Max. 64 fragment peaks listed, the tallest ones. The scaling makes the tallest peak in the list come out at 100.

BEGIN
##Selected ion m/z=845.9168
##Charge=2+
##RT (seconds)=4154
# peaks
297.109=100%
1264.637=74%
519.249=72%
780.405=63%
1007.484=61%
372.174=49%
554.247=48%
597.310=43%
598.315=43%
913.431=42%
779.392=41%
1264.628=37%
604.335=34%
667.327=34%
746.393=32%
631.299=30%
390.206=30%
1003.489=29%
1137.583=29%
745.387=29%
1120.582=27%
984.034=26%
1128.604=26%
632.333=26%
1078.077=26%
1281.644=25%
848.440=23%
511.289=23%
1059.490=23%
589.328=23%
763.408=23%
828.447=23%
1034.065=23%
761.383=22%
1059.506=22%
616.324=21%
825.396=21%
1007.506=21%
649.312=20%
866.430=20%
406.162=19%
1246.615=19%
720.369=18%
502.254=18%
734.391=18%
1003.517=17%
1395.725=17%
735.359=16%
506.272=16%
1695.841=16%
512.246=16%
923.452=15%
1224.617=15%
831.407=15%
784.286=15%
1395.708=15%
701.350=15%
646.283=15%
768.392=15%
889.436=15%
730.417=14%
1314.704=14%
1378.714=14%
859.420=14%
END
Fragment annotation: y2 at 297.11 | y5 at 554.25 | y6 at 667.33 | y7 at 768.39 | y8 at 825.40 | y10 at 1059.51 | b3 at 372.17 | b4 at 519.25 | b5 at 632.33 | b6 at 779.39 | b7 at 866.43 | b8 at 923.45 | b10 at 1137.58 | b11 at 1224.62 | b12 at 1281.64 | y6-H2O at 649.31 | b6-H2O at 761.38 | a5 at 604.34 | EFI internal at 390.21 | EEF internal at 406.16
Likeliest peptide: LEEFIFSGTISGIYD
Est. probability: 99%
Other contenders: none close
Calculated mass: 1689.8138 Da | Mass error: +3.1 ppm | Measured neutral mass: 1689.819 Da | Cleavage: one end was not made by the enzyme | Order taken from the database: L1-E3, Y14-D15

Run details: The sample analysed here came from Chryseobacterium nematophagum. The study asks how Rhs toxin complexes (RtnA, RtnB, RtnC) of Chryseobacterium nematophagum are secreted and whether secretion depends on the type IX secretion system. Culture supernatant proteins (secretomes) from wild type and a T9SS mutant were compared by label-free proteomics, three replicates each. Peptides were produced with trypsin as the protease. Acquired on timsTOF HT.